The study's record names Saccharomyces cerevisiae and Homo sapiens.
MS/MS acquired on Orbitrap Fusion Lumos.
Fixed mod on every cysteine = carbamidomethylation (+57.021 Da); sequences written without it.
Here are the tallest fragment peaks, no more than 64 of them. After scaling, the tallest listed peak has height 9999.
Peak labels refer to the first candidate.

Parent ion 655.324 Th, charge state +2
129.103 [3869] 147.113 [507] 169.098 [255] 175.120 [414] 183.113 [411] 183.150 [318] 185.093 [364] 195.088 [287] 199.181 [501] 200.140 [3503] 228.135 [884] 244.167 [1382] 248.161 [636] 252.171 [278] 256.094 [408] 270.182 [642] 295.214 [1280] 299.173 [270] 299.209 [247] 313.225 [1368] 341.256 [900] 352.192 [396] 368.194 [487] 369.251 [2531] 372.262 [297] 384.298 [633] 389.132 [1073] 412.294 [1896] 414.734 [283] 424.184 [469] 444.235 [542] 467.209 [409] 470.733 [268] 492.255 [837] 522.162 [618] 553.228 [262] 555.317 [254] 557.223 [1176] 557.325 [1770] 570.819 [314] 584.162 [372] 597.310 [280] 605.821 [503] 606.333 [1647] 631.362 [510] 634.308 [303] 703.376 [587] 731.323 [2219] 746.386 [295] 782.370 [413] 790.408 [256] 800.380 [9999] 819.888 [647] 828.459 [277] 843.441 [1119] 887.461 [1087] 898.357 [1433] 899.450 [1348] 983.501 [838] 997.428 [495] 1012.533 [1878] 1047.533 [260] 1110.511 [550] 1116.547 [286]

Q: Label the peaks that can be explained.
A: y7-H3PO4 (800.380), y1-H2O (129.103), b2 (200.140), b4 (412.294), y9-H3PO4 (1012.533), p-H3PO4 2+ (606.333), y7 (898.357), b3 (313.225), y8-H3PO4 (899.450), b3-H2O (295.214), int KLV (341.256), y2 (248.161), a4 (384.298), int PS[Phospho]QE (522.162), y9 (1110.511), y1 (147.113), y8 (997.428), b2-NH3 (183.113), y10-H3PO4 2+ (570.819), y5 (634.308)

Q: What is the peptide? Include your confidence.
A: AKLVPS[Phospho]QEETK, probability 0.98

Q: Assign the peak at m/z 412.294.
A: Peak m/z 412.294 -> b4: the first 4 residues (AKLV), charge 1+.

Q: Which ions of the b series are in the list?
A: b2, b3 and b4.